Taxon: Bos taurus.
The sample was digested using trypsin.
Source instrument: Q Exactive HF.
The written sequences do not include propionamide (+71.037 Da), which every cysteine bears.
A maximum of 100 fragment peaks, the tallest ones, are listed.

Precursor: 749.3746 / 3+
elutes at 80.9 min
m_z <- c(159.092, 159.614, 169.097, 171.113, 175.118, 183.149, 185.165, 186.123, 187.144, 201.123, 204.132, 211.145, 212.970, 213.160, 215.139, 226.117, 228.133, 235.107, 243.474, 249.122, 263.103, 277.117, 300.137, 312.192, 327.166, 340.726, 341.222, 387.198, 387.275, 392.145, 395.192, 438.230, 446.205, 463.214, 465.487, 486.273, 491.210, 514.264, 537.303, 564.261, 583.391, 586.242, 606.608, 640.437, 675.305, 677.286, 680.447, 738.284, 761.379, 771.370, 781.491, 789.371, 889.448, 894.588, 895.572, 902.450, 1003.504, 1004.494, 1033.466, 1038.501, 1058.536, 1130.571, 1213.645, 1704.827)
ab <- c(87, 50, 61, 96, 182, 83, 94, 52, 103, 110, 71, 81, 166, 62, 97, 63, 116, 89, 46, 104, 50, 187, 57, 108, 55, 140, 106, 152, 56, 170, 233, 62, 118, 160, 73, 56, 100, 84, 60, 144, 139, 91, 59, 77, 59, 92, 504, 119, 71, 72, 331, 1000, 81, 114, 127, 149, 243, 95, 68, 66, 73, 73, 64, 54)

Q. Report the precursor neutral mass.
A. Mass (neutral) 2245.102 Da, computed as (m/z − 1.00728) × 3.

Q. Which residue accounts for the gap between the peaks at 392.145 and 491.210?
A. The interval measures 99.065 and matches valine (V), residue mass 99.068.

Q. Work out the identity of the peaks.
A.
204.132 → y2
463.214 → y5
564.261 → y6
789.371 → y8
395.192 → y8^2
902.450 → y9
1003.504 → y10
1213.645 → y12
277.117 → b2
392.145 → b3
491.210 → b4
677.286 → b5
889.448 → b7
1130.571 → b10
186.123 → y2-18
675.305 → y7-17
771.370 → y8-18
249.122 → a2
312.192 → internal PLT
327.166 → internal PQT
486.273 → internal WIVS
514.264 → internal DVWI
586.242 → internal PQTGSD
159.092 → immonium W

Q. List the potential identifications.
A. FEDVWIVSGPLTLPQTGSDGK
Estimated confidence: 90%
Lower-ranked matches: -

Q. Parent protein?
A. Nuclease EXOG, mitochondrial (EXOG, E1BAZ9), residues 189 to 209.

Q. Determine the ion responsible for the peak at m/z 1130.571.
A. The ion b10 gives the peak at m/z 1130.571; it corresponds to the first 10 residues (FEDVWIVSGP), charge 1+.

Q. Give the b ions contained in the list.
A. b2, b3, b4, b5, b7 and b10.

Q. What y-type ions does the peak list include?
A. y2, y5, y6, y8, y9, y10 and y12.